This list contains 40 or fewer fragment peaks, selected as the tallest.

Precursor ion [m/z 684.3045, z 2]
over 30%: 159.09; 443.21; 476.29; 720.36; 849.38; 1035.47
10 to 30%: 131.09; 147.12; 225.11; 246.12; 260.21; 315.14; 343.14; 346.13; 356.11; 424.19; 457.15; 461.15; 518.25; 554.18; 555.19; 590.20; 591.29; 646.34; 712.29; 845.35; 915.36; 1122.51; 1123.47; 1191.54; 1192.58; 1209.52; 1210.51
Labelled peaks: 147.12 is y1+ +K | 260.21 is y2+ +I | 476.29 is y4+ +TD | 591.29 is y5+ +D | 720.36 is y6+ +E | 849.38 is y7+ +E | 1035.47 is y8+ +W | 518.25 is y8++ | 1122.51 is y9+ +S | 1209.52 is y10+ +S | 246.12 is b3+ +SAS | 1191.54 is y10-H2O+ | 315.14 is b4-H2O+ | 131.09 is a2+ | 346.13 is internal EDT | 461.15 is internal EDTD | 159.09 is imm(W) | 1210.51 is y10+ 13C
Ranking:
1. SASSWEEDTDIK 99%
Formula: C57H86N14O25
Monoisotopic mass: 1366.5889 Da
Intensity explained: 68%
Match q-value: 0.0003
Residues whose order the peaks leave open: S1-A2, T9-D10

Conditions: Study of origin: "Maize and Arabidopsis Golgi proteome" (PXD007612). The study's record names Arabidopsis thaliana and Zea mays. The proteins had been digested by trypsin. The spectra were recorded on TripleTOF 5600.